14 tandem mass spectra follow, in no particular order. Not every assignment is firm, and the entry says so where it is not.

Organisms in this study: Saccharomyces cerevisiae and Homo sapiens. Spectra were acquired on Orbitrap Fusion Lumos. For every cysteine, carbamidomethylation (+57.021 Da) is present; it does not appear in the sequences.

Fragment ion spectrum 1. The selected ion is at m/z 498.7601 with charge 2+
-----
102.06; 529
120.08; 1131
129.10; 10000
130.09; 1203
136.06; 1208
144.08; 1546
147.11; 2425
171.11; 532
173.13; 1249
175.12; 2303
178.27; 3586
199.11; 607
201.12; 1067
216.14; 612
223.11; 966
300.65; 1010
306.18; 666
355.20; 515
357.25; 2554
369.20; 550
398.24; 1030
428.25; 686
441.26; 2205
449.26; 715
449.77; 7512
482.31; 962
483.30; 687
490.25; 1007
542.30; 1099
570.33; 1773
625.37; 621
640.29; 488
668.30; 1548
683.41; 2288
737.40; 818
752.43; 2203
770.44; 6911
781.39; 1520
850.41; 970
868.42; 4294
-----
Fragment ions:
147.11	y1
357.25	y3
668.30	y6
781.39	y7
868.42	y8
216.14	b2
850.41	b8
129.10	y1-H2O
130.09	y1-NH3
483.30	y5-H3PO4
570.33	y6-H3PO4
683.41	y7-H3PO4
770.44	y8-H3PO4
199.11	b2-NH3
398.24	b4-H2O
542.30	b6-H3PO4
752.43	b8-H3PO4
449.77	prec-H3PO4^2
490.25	prec-NH3^2
173.13	SL-CO internal
201.12	SL internal
First choice: KSLSGS[+79.9663]PLK, probable, 90%; alternatively KSLS[+79.9663]GSPLK, unlikely, 5%
Mods: phosphorylation on S6
Error: +0.4 ppm
Residues whose order the peaks leave open: S4-S6, P7-L8

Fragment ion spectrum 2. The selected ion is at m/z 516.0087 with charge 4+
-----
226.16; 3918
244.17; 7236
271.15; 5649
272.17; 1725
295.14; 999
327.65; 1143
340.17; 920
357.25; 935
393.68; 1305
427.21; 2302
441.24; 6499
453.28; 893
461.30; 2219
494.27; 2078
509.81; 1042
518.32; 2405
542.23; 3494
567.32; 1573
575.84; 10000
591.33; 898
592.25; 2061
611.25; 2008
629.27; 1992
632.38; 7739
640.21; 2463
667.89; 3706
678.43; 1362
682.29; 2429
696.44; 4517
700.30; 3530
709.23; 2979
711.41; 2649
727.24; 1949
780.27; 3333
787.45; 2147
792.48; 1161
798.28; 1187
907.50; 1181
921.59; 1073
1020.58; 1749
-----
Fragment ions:
244.17	y2
357.25	y3
696.44	y6
921.59	y8
461.30	y8^2
518.32	y9^2
575.84	y10^2
632.38	y11^2
667.89	y12^2
711.41	y13^2
271.15	b2
640.21	b5
727.24	b6
798.28	b7
226.16	y2-H2O
509.81	y9-NH3^2
567.32	y10-NH3^2
340.17	b3-H3PO4
427.21	b4-H3PO4
542.23	b5-H3PO4
629.27	b6-H3PO4
709.23	b6-H2O
700.30	b7-H3PO4
780.27	b7-H2O
453.28	PNKL internal
678.43	PKPNKL internal
First choice: RNS[+79.9663]SDSAIDNPKPNKLPK, probable, 85%; alternatively RNSS[+79.9663]DSAIDNPKPNKLPK, unlikely, 15%
Mods: phosphorylation on S3
Error: +0.2 ppm
Residues whose order the peaks leave open: R1-N2, S3-D5, P11-K12, P13-K15, P17-K18

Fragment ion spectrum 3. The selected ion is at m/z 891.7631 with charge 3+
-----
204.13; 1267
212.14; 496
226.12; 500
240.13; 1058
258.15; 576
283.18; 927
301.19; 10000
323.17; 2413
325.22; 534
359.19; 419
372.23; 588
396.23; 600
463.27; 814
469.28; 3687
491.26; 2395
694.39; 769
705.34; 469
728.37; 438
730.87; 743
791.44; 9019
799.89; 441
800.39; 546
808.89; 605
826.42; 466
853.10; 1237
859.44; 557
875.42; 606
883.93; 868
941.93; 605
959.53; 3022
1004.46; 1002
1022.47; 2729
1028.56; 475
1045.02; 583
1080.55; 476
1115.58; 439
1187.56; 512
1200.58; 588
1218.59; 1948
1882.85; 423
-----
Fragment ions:
204.13	y2
301.19	y3
372.23	y4
469.28	y5
694.39	y7
791.44	y8
396.23	y8^2
959.53	y10
826.42	y16^2
258.15	b2
359.19	b3
705.34	b7
1022.47	b10
1218.59	b12
730.87	b14^2
1882.85	b18
941.93	b18^2
283.18	y3-H2O
1028.56	y11-H3PO4
1115.58	y12-H3PO4
240.13	b2-H2O
875.42	b9-H2O
1004.46	b10-H2O
1200.58	b12-H2O
808.89	b16-H3PO4^2
226.12	PQ internal
323.17	PPQ internal
325.22	PVK internal
491.26	PAPPQ internal
First choice: KETTSGTSTEPVKNSS[+79.9663]PAPPQPAPGK, probable, 90%; alternatively KETTSGTSTEPVKNS[+79.9663]SPAPPQPAPGK, unlikely, 5%
Mods: phosphorylation on S16
Error: -0.7 ppm
Residues whose order the peaks leave open: K1-E2, T4-T7, S8-E10, P11-V12, K13-N14, S15-S16, P17-A18, P20-Q21, G25-K26

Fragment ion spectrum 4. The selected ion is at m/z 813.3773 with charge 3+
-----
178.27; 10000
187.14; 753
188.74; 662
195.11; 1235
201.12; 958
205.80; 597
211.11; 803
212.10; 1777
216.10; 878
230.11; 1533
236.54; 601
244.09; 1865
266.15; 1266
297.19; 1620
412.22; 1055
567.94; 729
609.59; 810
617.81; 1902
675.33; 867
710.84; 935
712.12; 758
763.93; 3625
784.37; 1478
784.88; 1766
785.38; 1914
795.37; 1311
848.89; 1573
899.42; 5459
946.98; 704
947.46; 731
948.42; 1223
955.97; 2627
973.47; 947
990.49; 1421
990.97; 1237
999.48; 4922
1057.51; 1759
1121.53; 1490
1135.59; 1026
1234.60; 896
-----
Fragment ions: -
First choice: none found

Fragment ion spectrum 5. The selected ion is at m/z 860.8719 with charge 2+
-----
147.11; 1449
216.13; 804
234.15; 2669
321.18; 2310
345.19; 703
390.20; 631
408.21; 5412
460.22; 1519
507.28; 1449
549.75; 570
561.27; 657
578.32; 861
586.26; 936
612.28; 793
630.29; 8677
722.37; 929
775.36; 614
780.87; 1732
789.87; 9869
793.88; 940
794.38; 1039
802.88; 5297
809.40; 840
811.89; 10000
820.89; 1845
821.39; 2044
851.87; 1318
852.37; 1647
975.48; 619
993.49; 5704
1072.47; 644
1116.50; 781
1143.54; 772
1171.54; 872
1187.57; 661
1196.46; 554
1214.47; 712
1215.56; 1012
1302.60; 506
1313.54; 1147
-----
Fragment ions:
147.11	y1
234.15	y2
321.18	y3
408.21	y4
507.28	y5
578.32	y6
722.37	y8
809.40	y9
993.49	y11
345.19	b3
460.22	b4
561.27	b5
1214.47	b12
1313.54	b13
216.13	y2-H2O
390.20	y4-H2O
975.48	y11-H2O
630.29	b6-H3PO4
1116.50	b12-H3PO4
1196.46	b12-H2O
1215.56	b13-H3PO4
1302.60	b14-H3PO4
811.89	prec-H3PO4^2
851.87	prec-H2O^2
852.37	prec-H2O^2 iso1
First choice: TSRDTS[+79.9663]PSSGSAVSSSK, confident, 98%
Mods: phosphorylation on S6
Error: -1.2 ppm
Residues whose order the peaks leave open: T1-R3, P7-S8, G10-S11

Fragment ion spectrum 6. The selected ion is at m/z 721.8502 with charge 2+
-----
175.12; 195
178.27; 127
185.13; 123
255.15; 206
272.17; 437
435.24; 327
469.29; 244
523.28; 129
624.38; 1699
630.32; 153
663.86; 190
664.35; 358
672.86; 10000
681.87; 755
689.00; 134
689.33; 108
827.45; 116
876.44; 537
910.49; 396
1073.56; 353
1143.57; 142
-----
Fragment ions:
175.12	y1
272.17	y2
435.24	y3
185.13	b2
469.29	b5
827.45	b8
255.15	y2-NH3
876.44	y7-H3PO4
910.49	b9-H3PO4
1073.56	b10-H3PO4
672.86	prec-H3PO4^2
First choice: LAAGRPFNT[+79.9663]YPR, confident, 99%
Mods: phosphorylation on T9
Error: -0.6 ppm
Residues whose order the peaks leave open: L1-A2, A3-R5, P6-N8

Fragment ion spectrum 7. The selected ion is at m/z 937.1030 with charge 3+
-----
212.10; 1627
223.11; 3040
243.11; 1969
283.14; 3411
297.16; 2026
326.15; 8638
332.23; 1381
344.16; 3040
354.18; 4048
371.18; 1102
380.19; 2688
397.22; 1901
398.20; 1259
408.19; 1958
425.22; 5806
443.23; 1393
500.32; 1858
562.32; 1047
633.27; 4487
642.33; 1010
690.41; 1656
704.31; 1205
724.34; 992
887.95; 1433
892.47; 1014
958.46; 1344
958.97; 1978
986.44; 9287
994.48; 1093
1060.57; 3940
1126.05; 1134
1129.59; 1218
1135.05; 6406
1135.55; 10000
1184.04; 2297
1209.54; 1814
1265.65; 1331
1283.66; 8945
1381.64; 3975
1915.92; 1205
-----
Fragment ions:
332.23	y3
562.32	y5
690.41	y6
892.47	y8
1060.57	y10
1381.64	y13
1184.04	y22^2
243.11	b3
344.16	b4
443.23	b5
1129.59	y11-H3PO4
1209.54	y11-H2O
1283.66	y13-H3PO4
642.33	y13-H3PO4^2
1915.92	y18-H3PO4
958.46	y18-H3PO4^2
1135.05	y22-H3PO4^2
326.15	b4-H2O
425.22	b5-H2O
283.14	PGQ internal
297.16	QAP internal
354.18	PGQA internal
371.18	PLC internal
633.27	PLCFD internal
958.97	y18-H3PO4^2 iso1
1135.55	y22-H3PO4^2 iso1
First choice: GGQTVPGQAPLCFDPGS[+79.9663]PASDKTEGKK, confident, 99%
Mods: phosphorylation on S17
Error: +2.9 ppm
Residues whose order the peaks leave open: G1-Q3, P6-D14, P15-S17, P18-A19, S20-D21, T23-E24, G25-K27

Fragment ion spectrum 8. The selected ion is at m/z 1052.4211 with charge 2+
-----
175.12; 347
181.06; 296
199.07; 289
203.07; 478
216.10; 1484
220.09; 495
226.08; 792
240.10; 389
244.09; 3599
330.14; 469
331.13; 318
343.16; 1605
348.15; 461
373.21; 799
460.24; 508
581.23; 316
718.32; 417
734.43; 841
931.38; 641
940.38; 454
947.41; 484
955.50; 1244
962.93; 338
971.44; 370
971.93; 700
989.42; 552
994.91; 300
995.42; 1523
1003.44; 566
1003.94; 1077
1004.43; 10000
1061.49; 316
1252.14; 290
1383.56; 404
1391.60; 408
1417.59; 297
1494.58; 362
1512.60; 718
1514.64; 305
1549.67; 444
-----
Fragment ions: -
First choice: unassigned

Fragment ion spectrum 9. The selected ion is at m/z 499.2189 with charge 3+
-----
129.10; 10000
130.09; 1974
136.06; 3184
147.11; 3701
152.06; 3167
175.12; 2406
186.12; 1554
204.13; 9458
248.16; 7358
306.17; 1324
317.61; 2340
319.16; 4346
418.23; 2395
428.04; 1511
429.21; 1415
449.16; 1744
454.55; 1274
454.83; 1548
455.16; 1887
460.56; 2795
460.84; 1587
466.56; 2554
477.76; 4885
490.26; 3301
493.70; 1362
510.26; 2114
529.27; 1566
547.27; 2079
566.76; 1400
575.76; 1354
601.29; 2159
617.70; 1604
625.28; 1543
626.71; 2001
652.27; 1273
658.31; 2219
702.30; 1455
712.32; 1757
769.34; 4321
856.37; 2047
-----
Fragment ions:
147.11	y1
248.16	y2
510.26	y4
625.28	y5
712.32	y6
769.34	y7
856.37	y8
493.70	b9^2
129.10	y1-H2O
130.09	y1-NH3
575.76	b11-H3PO4^2
466.56	prec-H3PO4^3
First choice: RKS[+79.9663]STSGSDFDTK, possible, 45%; alternatively RKSS[+79.9663]TSGSDFDTK, possible, 45%; alternatively RKSST[+79.9663]SGSDFDTK, unlikely, 5%

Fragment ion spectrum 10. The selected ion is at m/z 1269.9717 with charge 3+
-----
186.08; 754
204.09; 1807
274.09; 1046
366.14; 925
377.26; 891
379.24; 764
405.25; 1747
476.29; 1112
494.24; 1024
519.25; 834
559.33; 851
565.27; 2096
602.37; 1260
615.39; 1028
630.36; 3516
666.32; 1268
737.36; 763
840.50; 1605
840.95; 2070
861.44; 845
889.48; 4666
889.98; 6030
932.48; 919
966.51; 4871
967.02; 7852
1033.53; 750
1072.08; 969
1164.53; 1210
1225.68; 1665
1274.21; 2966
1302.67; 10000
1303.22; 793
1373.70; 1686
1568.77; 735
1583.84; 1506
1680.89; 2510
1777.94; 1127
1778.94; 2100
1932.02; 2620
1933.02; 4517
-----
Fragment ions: -
First choice: no confident match

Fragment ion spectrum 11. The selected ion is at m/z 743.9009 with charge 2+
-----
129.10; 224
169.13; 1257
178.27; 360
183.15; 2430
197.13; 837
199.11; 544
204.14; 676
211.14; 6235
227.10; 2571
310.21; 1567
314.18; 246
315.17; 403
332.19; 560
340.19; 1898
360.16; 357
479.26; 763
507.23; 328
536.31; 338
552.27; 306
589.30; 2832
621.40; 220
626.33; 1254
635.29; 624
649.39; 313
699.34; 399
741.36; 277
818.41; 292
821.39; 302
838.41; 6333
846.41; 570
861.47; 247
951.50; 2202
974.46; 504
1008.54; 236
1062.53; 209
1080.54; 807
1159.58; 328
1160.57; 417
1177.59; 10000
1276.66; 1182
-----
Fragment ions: -
First choice: unidentified

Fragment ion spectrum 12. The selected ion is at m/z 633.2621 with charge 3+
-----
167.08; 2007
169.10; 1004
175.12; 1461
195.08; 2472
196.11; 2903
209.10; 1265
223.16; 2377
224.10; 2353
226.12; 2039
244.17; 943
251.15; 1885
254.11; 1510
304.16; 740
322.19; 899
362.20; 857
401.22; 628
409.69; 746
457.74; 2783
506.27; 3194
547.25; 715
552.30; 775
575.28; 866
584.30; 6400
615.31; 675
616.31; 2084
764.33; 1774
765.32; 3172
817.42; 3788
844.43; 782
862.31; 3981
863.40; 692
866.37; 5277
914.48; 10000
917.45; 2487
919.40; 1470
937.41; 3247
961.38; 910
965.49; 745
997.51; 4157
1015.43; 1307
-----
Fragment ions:
175.12	y1
304.16	y2
547.25	y4
765.32	y6
866.37	y7
937.41	y8
209.10	b2
322.19	b3
862.31	b8
961.38	b9
919.40	y8-H2O
764.33	b8-H3PO4
863.40	b9-H3PO4
First choice: AHLGSS[+79.9663]DNVATMSNEER, possible, 50%; alternatively AHLGS[+79.9663]SDNVATMSNEER, possible, 50%

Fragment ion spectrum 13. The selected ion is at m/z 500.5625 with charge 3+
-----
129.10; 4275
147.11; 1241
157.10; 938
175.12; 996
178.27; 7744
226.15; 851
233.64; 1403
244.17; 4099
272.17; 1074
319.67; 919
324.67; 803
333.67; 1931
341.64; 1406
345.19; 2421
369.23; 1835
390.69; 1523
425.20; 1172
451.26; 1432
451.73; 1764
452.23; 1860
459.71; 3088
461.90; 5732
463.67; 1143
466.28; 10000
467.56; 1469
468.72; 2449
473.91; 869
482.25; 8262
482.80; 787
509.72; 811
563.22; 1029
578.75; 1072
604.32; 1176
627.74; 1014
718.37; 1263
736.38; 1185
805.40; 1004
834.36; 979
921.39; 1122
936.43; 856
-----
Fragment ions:
175.12	y1
272.17	y2
369.23	y3
466.28	y4
233.64	y4^2
834.36	y8
921.39	y9
509.72	y10^2
345.19	b3
482.25	b4
333.67	b6^2
390.69	b8^2
736.38	y8-H3PO4
324.67	b6-H2O^2
425.20	b9-H2O^2
936.43	b10-H3PO4
468.72	b10-H3PO4^2
First choice: STRHPSGGSS[+79.9663]PPPR, possible, 60%; alternatively STRHPSGGS[+79.9663]SPPPR, possible, 40%

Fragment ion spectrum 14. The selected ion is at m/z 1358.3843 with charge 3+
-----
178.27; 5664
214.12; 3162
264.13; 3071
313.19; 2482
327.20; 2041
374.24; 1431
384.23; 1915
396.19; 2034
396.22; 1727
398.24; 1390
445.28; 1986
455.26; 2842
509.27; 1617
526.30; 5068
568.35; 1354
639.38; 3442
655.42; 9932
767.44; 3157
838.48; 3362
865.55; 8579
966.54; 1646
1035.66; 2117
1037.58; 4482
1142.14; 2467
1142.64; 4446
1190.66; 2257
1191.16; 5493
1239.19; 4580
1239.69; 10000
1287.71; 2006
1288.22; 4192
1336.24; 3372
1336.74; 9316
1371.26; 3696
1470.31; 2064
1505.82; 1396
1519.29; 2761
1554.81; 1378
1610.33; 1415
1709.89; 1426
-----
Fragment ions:
374.24	y3
445.28	y4
655.42	y6
865.55	y8
1035.66	y10
1142.14	y21^2
1190.66	y22^2
1239.19	y23^2
1287.71	y24^2
1336.24	y25^2
214.12	b3
327.20	b4
455.26	b5
526.30	b6
639.38	b7
767.44	b8
838.48	b9
966.54	b10
1037.58	b11
509.27	b6-NH3
313.19	ALQ internal
384.23	AALQ internal
396.22	PLAN internal
1142.64	y21^2 iso1
1191.16	y22^2 iso1
1239.69	y23^2 iso1
1288.22	y24^2 iso1
1336.74	y25^2 iso1
First choice: AAALQALQAQAPTS[+79.9663]PPPPPPPLKAEQEEEGLPLPLANIK, probable, 90%; alternatively AAALQALQAQAPT[+79.9663]SPPPPPPPLKAEQEEEGLPLPLANIK, unlikely, 10%
Mods: phosphorylation on S14
Error: +0.6 ppm
Residues whose order the peaks leave open: P12-S14, P19-E29, G30-L31, P32-L33, P34-L35, N37-K39